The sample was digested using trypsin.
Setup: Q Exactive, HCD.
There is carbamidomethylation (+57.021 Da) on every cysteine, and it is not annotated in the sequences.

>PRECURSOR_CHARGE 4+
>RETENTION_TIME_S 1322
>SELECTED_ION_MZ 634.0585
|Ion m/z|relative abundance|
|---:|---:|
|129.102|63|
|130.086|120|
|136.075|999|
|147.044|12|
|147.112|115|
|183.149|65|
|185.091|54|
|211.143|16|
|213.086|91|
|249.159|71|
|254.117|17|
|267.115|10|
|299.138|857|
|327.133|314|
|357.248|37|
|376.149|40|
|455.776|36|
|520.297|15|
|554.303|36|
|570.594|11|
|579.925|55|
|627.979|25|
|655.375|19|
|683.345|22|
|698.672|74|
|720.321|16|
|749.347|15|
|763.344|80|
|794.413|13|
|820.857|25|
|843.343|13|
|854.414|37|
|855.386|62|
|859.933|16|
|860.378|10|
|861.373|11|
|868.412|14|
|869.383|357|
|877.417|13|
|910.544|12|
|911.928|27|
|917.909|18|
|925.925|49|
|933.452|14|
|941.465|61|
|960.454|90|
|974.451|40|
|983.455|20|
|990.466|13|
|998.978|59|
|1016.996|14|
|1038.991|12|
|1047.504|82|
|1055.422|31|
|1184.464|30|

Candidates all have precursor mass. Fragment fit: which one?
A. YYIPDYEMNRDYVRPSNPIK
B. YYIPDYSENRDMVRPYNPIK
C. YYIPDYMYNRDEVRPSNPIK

YYIPDYMYNRDEVRPSNPIK, labeled C. How many b and y ions does each candidate match? 12 for A, 9 for B and 14 for C.

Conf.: confident
Annotation: {"147.112": "y1", "357.248": "y3", "655.375": "y6", "910.544": "y8", "455.776": "y8^2", "520.297": "y9^2", "794.413": "y13^2", "859.933": "y14^2", "941.465": "y15^2", "627.979": "y15^3", "998.978": "y16^2", "1047.504": "y17^2", "698.672": "y17^3", "327.133": "b2", "129.102": "y1-H2O", "130.086": "y1-NH3", "990.466": "y16-NH3^2", "1038.991": "y17-NH3^2", "299.138": "a2", "183.149": "internal IP-CO", "185.091": "internal PS", "211.143": "internal IP", "213.086": "internal PD", "376.149": "internal PDY", "136.075": "imm Y"}